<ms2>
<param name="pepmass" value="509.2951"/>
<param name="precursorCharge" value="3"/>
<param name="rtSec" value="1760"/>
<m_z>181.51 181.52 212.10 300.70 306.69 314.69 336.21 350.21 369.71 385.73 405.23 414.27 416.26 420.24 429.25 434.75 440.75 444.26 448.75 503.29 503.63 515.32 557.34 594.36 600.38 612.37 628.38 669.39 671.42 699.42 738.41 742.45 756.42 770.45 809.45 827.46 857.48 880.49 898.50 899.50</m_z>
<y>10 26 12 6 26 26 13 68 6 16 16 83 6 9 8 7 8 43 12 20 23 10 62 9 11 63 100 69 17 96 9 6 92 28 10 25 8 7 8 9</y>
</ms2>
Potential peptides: {"RSSILAAASGPTPGLK": "99%"}
Mods: none; Chemical formula: C66H116N20O21; Cleavages seen: 9 of 15; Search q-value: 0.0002; Source protein: Cyclic nucleotide-binding domain-containing protein (CHLRE_12g553900v5, A0A2K3D5Y0); Residues: 1906-1921; Taxon: Chlamydomonas reinhardtii; Precursor neutral mass: 1524.863 Da; Order not fixed by the main ion series: R1-I4, P13-K16
Assignments: y6²⁺ = 306.69, b6²⁺ = 314.69, b7²⁺ = 350.21, y8-H2O²⁺ = 369.71, b8²⁺ = 385.73, y9-H2O²⁺ = 405.23, y4 = 414.27, a4 = 416.26, b9-H2O²⁺ = 420.24, b9²⁺ = 429.25, y10-H2O²⁺ = 440.75, b4 = 444.26, b10-H2O²⁺ = 448.75, prec-H2O³⁺ = 503.29, prec-H2O³⁺ M+1 = 503.63, y5 = 515.32, b5 = 557.34, y6-H2O = 594.36, a6 = 600.38, y6 = 612.37, b6 = 628.38, y7 = 669.39, a7 = 671.42, b7 = 699.42, y8-H2O = 738.41, a8 = 742.45, y8 = 756.42, b8 = 770.45, y9-H2O = 809.45, y9 = 827.46, b9 = 857.48, y10-H2O = 880.49, y10 = 898.50, y10 M+1 = 899.50

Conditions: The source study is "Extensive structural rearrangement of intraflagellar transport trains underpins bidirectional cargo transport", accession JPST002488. Sample species: Chlamydomonas reinhardtii. Conditions of this sample: strain: CC-4422 (dhc1b-3, mt+); genotype: dhc1b-3 temperature-sensitive dynein-2 heavy chain mutant; material: cilia; treatment: 34 °C for 10 hours, in situ DSSO cross-linking; medium: Tris-acetate-phosphate (TAP); extract: DSSO cross-linked peptides, size exclusion chromatography fraction; fraction: SEC C4. Digestion of the proteins employed trypsin. Note that the instrument was Orbitrap Eclipse.